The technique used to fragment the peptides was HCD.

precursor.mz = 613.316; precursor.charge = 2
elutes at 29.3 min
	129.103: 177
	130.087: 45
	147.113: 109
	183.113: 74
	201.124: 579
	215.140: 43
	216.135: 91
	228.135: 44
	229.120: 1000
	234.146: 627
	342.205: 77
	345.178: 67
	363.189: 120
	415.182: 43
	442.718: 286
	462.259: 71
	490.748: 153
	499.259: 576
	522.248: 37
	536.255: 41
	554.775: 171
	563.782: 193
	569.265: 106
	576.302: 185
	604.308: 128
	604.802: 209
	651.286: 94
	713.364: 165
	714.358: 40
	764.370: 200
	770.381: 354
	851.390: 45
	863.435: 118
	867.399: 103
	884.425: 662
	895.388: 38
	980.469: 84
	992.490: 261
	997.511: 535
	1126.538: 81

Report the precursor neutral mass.
1224.617 Da; that is (m/z − 1.00728) times 2.

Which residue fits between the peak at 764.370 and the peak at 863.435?
gap=99.065; residue=valine (V); residue mass=99.068

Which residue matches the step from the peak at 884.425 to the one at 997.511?
The gap equals 113.086 and corresponds to leucine or isoleucine (L/I), which has a residue mass of 113.084.

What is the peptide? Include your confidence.
VEINGHNVESK
Estimated probability: 0.99
Not ruled out: none close

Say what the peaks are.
{"b(2)+": 229.120, "y(8)+": 884.425, "y(2)+": 234.146, "a(2)+": 201.124, "y(9)++": 499.259, "y(9)+": 997.511, "y(7)+": 770.381, "y(8)++": 442.718, "b(9)+": 992.490, "precursor-NH3++": 604.802, "b(7)+": 764.370, "y(10)++": 563.782, "y(5)+": 576.302, "y(1)-H2O+": 129.103, "y(10)-H2O++": 554.775, "y(6)+": 713.364, "y(9)-NH3++": 490.748, "precursor-H2O++": 604.308, "y(3)+": 363.189, "b(8)+": 863.435, "y(1)+": 147.113, "y(8)-NH3+": 867.399, "y(2)-H2O+": 216.135, "b(3)+": 342.205, "y(4)+": 462.259, "y(3)-H2O+": 345.178, "y(1)-NH3+": 130.087, "int(IN)": 228.135}